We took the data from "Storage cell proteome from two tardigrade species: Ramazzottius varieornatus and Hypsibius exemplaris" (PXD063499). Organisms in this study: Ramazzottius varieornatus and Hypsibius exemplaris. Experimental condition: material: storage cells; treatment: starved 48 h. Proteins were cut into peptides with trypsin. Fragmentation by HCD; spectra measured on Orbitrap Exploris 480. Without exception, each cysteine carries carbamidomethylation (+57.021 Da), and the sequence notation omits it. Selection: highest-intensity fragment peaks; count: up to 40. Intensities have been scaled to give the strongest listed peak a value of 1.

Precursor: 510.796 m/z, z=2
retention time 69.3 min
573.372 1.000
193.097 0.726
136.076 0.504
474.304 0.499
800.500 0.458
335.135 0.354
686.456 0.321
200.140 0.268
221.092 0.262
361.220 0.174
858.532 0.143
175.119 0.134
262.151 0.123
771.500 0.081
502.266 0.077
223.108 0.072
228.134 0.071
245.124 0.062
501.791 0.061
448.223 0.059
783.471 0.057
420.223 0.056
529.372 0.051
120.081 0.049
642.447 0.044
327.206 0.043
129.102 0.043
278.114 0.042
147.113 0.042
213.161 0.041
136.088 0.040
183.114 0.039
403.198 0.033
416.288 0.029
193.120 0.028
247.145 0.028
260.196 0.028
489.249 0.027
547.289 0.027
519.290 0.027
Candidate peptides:
- GYNIVLVSR [99%]
Formula: C46H77N13O13
Theoretical neutral mass: 1019.5764 Da
Share of listed intensity explained: 86%
Taxon: Ramazzottius varieornatus
Measured neutral mass: 1019.577 Da
What each peak is: 175.119 = y1 +R, 262.151 = y2 +S, 361.220 = y3 +V, 474.304 = y4 +L, 573.372 = y5 +V, 686.456 = y6 +I, 800.500 = y7 +N, 221.092 = b2 +GY, 335.135 = b3 +N, 448.223 = b4 +I, 547.289 = b5 +V, 245.124 = y2-NH3, 783.471 = y7-NH3, 193.097 = a2, 420.223 = a4, 519.290 = a5, 501.791 = parent-H2O^2, 200.140 = int. NI-CO, 213.161 = int. IV, 228.134 = int. NI, 278.114 = int. YN, 327.206 = int. NIV, 136.076 = Imm-Y